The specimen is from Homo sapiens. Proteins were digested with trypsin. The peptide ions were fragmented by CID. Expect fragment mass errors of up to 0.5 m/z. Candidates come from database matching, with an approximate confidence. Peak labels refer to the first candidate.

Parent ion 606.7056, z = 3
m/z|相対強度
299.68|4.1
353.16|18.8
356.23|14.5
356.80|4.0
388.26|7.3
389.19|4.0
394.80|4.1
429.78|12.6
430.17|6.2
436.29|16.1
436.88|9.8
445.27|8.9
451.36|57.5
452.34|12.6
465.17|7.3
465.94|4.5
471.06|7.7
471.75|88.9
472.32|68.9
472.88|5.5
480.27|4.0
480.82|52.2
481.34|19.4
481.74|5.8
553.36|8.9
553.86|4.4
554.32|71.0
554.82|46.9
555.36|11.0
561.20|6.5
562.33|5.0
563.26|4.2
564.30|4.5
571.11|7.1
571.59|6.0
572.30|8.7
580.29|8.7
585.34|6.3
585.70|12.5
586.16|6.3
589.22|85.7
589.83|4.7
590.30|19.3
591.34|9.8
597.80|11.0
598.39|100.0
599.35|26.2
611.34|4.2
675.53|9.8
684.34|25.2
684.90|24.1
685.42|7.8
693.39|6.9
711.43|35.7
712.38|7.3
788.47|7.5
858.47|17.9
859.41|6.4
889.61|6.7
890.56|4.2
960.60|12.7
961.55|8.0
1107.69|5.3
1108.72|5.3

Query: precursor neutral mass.
1817.095 Da, from (m/z − 1.00728) × 3.

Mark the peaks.
- 451.36: y1
- 598.39: y2
- 299.68: y2 2+
- 711.43: y3
- 356.23: y3 2+
- 858.47: y4
- 429.78: y4 2+
- 572.30: y7 2+
- 788.47: b5
- 394.80: b5 2+
- 889.61: b6
- 445.27: b6 2+
- 960.60: b7
- 480.82: b7 2+
- 1107.69: b8
- 554.32: b8 2+
- 684.34: b10 2+
- 580.29: y2-H2O
- 436.29: b6-H2O 2+
- 471.75: b7-H2O 2+
- 675.53: b4 or b10-H2O 2+
- 452.34: y1 13C
- 599.35: y2 13C
- 712.38: y3 13C
- 859.41: y4 13C
- 890.56: b6 13C
- 961.55: b7 13C

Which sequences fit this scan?
[+304.2071]-SVAIITAFLM[+15.9949]K[+304.2071] [99%]